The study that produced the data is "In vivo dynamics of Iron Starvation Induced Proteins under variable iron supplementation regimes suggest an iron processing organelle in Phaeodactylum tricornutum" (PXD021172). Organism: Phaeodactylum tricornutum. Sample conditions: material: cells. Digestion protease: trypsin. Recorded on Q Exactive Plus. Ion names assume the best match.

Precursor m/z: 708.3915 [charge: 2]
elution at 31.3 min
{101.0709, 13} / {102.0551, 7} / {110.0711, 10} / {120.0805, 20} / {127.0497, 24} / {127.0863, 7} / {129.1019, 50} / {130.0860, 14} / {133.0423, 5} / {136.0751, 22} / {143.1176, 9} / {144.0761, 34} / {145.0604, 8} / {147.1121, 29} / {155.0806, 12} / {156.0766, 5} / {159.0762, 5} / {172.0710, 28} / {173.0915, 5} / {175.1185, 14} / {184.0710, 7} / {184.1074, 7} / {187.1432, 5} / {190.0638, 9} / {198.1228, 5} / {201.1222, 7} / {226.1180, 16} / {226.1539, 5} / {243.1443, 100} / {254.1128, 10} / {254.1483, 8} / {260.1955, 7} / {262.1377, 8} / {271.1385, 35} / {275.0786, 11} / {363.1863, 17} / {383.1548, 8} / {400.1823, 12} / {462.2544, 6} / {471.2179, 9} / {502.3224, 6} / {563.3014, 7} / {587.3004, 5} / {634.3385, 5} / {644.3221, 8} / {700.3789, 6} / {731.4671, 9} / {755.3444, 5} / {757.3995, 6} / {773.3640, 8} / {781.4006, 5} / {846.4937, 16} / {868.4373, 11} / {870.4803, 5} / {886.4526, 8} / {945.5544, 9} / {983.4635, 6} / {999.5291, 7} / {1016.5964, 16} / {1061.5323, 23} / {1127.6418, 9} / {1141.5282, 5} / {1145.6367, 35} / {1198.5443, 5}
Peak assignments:
E immonium: 102.0551
y1-H2O: 129.1019
y1-NH3: 130.0860
a1: 144.0761
y1: 147.1121
b1: 172.0710
a2: 243.1443
b2-NH3: 254.1128
y2: 260.1955
b2: 271.1385
b3-NH3: 383.1548
b3: 400.1823
b4: 471.2179
y4: 502.3224
y6: 731.4671
y7: 846.4937
y8: 945.5544
y9: 1016.5964
y10: 1145.6367
Call: [Carbamidomethyl]-NVEAVDTKEIIK
Conf.: 75%
Close rivals: anything else (prob. 25%)
Neutral mass: 1414.768 Da